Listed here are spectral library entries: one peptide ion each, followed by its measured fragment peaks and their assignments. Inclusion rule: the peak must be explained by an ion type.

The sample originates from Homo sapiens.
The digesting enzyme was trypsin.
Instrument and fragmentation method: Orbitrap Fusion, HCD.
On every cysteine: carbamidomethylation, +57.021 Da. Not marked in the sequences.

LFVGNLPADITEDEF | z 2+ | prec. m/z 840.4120
- 102.055(5%) [imm. E]
- 120.081(12%) [imm. F]
- 166.086(16%) [y1]
- 217.082(4%) [int. ED-CO]
- 233.165(4%) [a2]
- 245.077(23%) [int. ED]
- 261.160(12%) [b2]
- 277.119(14%) [y2-H2O]
- 295.129(7%) [y2]
- 346.124(11%) [int. TED]
- 360.229(6%) [b3]
- 374.119(7%) [int. EDE]
- 392.146(4%) [y3-H2O]
- 410.156(15%) [y3]
- 475.168(18%) [int. TEDE]
- 514.266(7%) [b5-NH3]
- 531.293(13%) [b5]
- 539.198(8%) [y4]
- 616.382(14%) [a6]
- 622.237(5%) [y5-H2O]
- 627.351(46%) [b6-NH3]
- 640.247(36%) [y5]
- 644.378(77%) [b6]
- 741.431(4%) [b7]
- 753.331(7%) [y6]
- 812.467(8%) [b8]
- 868.357(5%) [y7]
- 927.496(12%) [b9]
- 1018.437(9%) [y9-H2O]
- 1023.554(10%) [b10-NH3]
- 1036.448(100%) [y9]
- 1040.579(40%) [b10]
- 1124.607(5%) [b11-NH3]
- 1141.626(11%) [b11]
- 1149.531(7%) [y10]
- 1253.645(4%) [b12-NH3]
- 1270.667(14%) [b12]
- 1320.591(6%) [y12]
- 1385.697(11%) [b13]
- 1514.739(6%) [b14]
- 1515.743(6%) [b14 isotope]
How sure: very high, 99%

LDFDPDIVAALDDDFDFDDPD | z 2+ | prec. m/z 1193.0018
- 120.081(4%) [imm. F]
- 231.098(100%) [y2]
- 346.124(18%) [y3]
- 461.151(5%) [y4]
- 491.214(10%) [b4]
- 493.156(4%) [int. DDDF]
- 608.222(8%) [y5]
- 703.296(4%) [b6]
- 723.249(11%) [y6]
- 788.379(4%) [a7]
- 816.378(37%) [b7]
- 897.437(4%) [b8-H2O]
- 915.446(49%) [b8]
- 986.484(29%) [b9]
- 1039.513(3%) [b10-H2O]
- 1057.521(41%) [b10]
- 1100.369(7%) [y9]
- 1152.596(3%) [b11-H2O]
- 1170.603(39%) [b11]
- 1215.395(32%) [y10]
- 1285.632(7%) [b12]
- 1328.478(23%) [y11]
- 1399.514(13%) [y12]
- 1470.552(19%) [y13]
- 1569.625(8%) [y14]
How sure: very high, 99%

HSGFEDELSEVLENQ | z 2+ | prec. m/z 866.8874
- 102.055(16%) [imm. E]
- 120.081(23%) [imm. F]
- 129.066(8%) [y1-H2O]
- 130.050(18%) [y1-NH3]
- 147.076(39%) [y1]
- 185.165(9%) [int. VL-CO]
- 199.071(13%) [int. SE-H2O]
- 201.123(12%) [int. LS]
- 213.159(7%) [int. VL]
- 215.139(12%) [int. EL-CO]
- 217.082(7%) [int. SE]
- 229.118(12%) [int. EV]
- 243.109(8%) [y2-H2O]
- 243.134(20%) [int. EL]
- 244.093(44%) [y2-NH3]
- 261.119(65%) [y2]
- 316.150(7%) [int. SEV]
- 357.178(14%) [int. LEN]
- 358.161(8%) [int. DEL]
- 372.151(16%) [y3-H2O]
- 373.135(11%) [y3-NH3]
- 390.162(15%) [y3]
- 458.197(8%) [b8(2+)]
- 486.220(13%) [y4-NH3]
- 492.707(9%) [b9-H2O(2+)]
- 503.246(15%) [y4]
- 557.226(20%) [b10-H2O(2+)]
- 566.235(8%) [b10(2+)]
- 615.771(16%) [b11(2+)]
- 673.257(13%) [b6]
- 784.291(8%) [b7-H2O]
- 802.298(27%) [b7]
- 887.389(8%) [a8]
- 897.374(8%) [b8-H2O]
- 915.384(54%) [b8]
- 984.404(21%) [b9-H2O]
- 1002.415(18%) [b9]
- 1113.448(23%) [b10-H2O]
- 1131.459(85%) [b10]
- 1202.531(9%) [a11]
- 1212.520(10%) [b11-H2O]
- 1230.527(100%) [b11]
- 1343.611(35%) [b12]
- 1472.654(23%) [b13]
How sure: very high, 99%

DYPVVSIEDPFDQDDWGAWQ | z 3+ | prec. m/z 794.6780
- 120.081(6%) [imm. F]
- 130.050(29%) [y1-NH3]
- 147.076(100%) [y1]
- 159.092(66%) [imm. W]
- 169.133(6%) [int. PV-CO]
- 197.129(7%) [int. PV]
- 251.103(39%) [a2]
- 279.098(17%) [b2]
- 296.197(14%) [int. PVV]
- 315.145(11%) [y2-H2O]
- 316.129(16%) [y2-NH3]
- 333.156(95%) [y2]
- 360.155(9%) [int. DPF]
- 376.150(18%) [b3]
- 383.228(4%) [int. PVVS]
- 404.192(9%) [y3]
- 447.224(5%) [a4]
- 461.214(28%) [y4]
- 475.182(4%) [int. DPFD]
- 475.218(34%) [b4]
- 545.199(5%) [int. QDDW]
- 546.294(9%) [a5]
- 574.288(52%) [b5]
- 603.241(6%) [int. PFDQD]
- 625.358(8%) [int. PVVSIE]
- 643.310(7%) [b6-H2O]
- 647.295(16%) [y5]
- 661.320(17%) [b6]
- 718.266(6%) [int. PFDQDD]
- 756.393(24%) [b7-H2O]
- 762.322(11%) [y6]
- 774.403(9%) [b7]
- 859.336(5%) [y7-H2O]
- 877.346(13%) [y7]
- 903.447(16%) [b8]
- 1005.407(11%) [y8]
- 1018.474(22%) [b9]
- 1120.431(11%) [y9]
- 1364.553(4%) [y11]
How sure: very high, 99%

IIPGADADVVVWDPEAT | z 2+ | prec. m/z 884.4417
- 102.055(5%) [y1-H2O]
- 120.066(7%) [y1]
- 159.092(12%) [imm. W]
- 173.092(11%) [y2-H2O]
- 191.103(9%) [y2]
- 199.181(15%) [a2]
- 226.118(7%) [int. PGA]
- 227.175(8%) [b2]
- 298.140(55%) [int. PEA]
- 341.146(21%) [int. PGAD]
- 342.129(30%) [int. DPE]
- 399.188(23%) [y4-H2O]
- 412.183(12%) [int. PGADA]
- 413.165(21%) [int. DPEA]
- 417.198(100%) [y4]
- 514.213(11%) [y5-H2O]
- 527.210(46%) [int. PGADAD]
- 532.225(23%) [y5]
- 700.289(6%) [y6-H2O]
- 718.304(7%) [y6]
- 852.448(17%) [b9]
- 951.517(20%) [b10]
- 1050.586(11%) [b11]
- 1236.657(5%) [b12]
How sure: very high, 99%